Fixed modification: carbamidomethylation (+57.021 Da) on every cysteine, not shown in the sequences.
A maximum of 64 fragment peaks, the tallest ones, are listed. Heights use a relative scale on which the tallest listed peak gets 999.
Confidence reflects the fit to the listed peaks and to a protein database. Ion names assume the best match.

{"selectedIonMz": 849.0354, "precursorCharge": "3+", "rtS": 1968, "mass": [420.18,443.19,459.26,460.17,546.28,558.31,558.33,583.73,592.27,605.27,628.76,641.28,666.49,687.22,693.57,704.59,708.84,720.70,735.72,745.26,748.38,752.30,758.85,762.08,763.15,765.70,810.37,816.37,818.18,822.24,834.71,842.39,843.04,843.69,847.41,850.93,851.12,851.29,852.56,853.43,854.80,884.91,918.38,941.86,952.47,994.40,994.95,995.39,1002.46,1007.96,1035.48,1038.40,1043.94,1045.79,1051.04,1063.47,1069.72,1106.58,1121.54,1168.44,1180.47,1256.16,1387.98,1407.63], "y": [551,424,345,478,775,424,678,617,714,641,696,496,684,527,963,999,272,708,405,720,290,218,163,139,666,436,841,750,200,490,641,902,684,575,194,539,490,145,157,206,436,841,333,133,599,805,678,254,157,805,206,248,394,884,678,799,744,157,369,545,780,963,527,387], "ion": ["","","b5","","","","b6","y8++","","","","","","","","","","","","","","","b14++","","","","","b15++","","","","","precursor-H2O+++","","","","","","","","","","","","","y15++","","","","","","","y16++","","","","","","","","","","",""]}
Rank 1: KGSSVVAYEGQSWHDYCFHCK
Confidence: possible
Measured neutral mass: 2544.084 Da

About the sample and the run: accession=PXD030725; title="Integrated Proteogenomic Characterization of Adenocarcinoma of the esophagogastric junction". organism=Homo sapiens. Experimental condition: material: esophagogastric junction tissue. The digestion used trypsin. Measured on autoflex.